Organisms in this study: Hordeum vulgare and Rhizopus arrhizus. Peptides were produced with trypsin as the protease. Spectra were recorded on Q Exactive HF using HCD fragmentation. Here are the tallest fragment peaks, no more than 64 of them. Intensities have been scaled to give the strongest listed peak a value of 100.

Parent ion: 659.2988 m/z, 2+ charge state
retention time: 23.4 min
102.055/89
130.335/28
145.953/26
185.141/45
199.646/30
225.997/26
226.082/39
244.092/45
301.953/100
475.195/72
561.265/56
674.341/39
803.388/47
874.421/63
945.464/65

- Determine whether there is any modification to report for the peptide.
  No, there is none to report.

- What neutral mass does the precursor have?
  1316.583 Da; that is (m/z − 1.00728) times 2.

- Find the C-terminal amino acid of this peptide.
  That is arginine (R).

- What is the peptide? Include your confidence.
  ENEAAELEEAGR, probability 0.99

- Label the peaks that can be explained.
  561.265,y5
674.341,y6
803.388,y7
874.421,y8
945.464,y9
244.092,b2
226.082,b2-H2O
102.055,a1

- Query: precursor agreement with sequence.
  Calculated m/z: 659.2995; error: -1.1 ppm.

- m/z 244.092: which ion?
  It is b2 at m/z 244.092: the first 2 residues (EN), charge 1+.

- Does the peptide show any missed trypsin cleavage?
  It has none.